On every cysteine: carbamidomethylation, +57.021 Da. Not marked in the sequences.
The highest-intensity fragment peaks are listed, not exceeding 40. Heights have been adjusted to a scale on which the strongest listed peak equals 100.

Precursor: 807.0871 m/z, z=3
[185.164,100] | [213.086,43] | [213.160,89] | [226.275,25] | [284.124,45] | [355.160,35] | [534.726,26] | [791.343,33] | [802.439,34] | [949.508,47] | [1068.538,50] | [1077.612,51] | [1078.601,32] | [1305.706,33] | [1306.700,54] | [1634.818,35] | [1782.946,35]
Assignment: VIAPDAAFDDVLDKFNELTGLR, very likely
Mods: none
Calculated mass: 2418.2431 Da
Mass error: -1.5 ppm
Share of listed intensity explained: 73%
Protein's organism: Saccharomyces cerevisiae
Neutral mass: 2418.239 Da
Peak annotations:
[185.164,100] [a(2)] | [213.086,43] [int. PD] | [213.160,89] [b(2)] | [226.275,25] [unknown] | [284.124,45] [int. APD] | [355.160,35] [int. APDA] | [534.726,26] [unknown] | [791.343,33] [unknown] | [802.439,34] [y(7)] | [949.508,47] [y(8)] | [1068.538,50] [y(19)²⁺] | [1077.612,51] [y(9)] | [1078.601,32] [unknown] | [1305.706,33] [y(11)] | [1306.700,54] [unknown] | [1634.818,35] [y(14)] | [1782.946,35] [unknown]

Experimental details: Biological source: Saccharomyces cerevisiae. The sample: method: Orbitrap Fusion Lumos, C-terminal FLAG tag dataset. Enzymatic digestion was performed using trypsin.